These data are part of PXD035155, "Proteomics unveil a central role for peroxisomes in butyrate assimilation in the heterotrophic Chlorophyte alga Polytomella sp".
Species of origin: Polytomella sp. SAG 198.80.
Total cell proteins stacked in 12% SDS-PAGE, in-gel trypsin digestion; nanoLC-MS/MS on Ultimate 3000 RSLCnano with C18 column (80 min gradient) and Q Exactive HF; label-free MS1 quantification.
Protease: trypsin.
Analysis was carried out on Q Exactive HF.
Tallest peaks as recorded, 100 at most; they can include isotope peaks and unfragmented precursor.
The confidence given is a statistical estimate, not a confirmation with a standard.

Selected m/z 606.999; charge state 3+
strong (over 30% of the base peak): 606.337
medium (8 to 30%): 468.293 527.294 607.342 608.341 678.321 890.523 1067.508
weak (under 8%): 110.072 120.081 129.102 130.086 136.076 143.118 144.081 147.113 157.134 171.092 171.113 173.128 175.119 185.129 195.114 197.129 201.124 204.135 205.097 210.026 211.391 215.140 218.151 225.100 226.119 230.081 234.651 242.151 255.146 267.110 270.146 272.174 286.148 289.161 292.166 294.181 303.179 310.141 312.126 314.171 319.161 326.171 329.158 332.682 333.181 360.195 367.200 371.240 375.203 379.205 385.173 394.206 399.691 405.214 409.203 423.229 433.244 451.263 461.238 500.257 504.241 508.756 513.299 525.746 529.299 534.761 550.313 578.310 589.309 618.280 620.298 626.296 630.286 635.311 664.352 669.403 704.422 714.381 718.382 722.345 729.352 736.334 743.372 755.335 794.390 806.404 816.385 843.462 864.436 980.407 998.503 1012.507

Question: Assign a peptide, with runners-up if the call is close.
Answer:
* SREEGAVSISVVHPPVR (prob. 98%)

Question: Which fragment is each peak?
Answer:
175.119	y1
371.240	y3
468.293	y4
234.651	y4^2
303.179	y5^2
704.422	y6
890.523	y8
630.286	b6
729.352	b7
816.385	b8
508.756	b10^2
451.263	y4-17
399.691	b8-18^2
998.503	b10-18
294.181	PPV internal
110.072	imm(H)